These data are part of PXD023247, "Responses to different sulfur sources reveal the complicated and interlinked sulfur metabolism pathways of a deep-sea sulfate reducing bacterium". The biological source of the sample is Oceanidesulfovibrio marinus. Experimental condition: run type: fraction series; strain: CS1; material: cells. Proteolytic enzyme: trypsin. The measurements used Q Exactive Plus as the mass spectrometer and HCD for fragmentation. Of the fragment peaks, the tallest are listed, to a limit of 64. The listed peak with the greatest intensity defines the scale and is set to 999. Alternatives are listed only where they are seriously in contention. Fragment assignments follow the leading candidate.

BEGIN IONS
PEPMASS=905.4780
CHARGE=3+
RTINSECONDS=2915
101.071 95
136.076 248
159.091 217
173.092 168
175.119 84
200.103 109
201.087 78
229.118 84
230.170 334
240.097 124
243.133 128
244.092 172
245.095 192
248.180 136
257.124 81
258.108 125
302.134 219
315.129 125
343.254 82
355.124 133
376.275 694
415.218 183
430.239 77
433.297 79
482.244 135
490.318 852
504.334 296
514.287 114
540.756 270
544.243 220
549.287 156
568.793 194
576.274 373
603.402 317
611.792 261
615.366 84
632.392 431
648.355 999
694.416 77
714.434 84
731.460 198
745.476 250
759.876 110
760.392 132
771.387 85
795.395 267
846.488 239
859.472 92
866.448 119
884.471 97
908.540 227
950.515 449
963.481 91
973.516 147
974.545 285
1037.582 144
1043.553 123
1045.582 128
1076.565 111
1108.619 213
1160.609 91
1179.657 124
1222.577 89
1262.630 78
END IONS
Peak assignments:
m/z 376.275: y1
m/z 490.318: y2
m/z 603.402: y3
m/z 731.460: y4
m/z 846.488: y5
m/z 974.545: y7
m/z 1045.582: y8
m/z 1160.609: y9
m/z 173.092: b2
m/z 302.134: b3
m/z 415.218: b4
m/z 514.287: b5
m/z 771.387: b7
m/z 884.471: b8
m/z 714.434: y4-NH3
m/z 200.103: int(AGA)
m/z 244.092: int(DAG)
m/z 315.129: int(QDA)
m/z 101.071: Imm-Q
m/z 230.170: tag ion
Suggested sequence: TAELVQEIAAATVEQDAGADQINK[+229.1629]
Match confidence: almost certain
Mods: a TMT 6/10/11-plex tag on K24; Explained intensity: 36%; Bond coverage: 14 of 23; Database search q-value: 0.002; Stretches of unproven order: T1-A2, Q6-E7, A9-Q15, G18-A19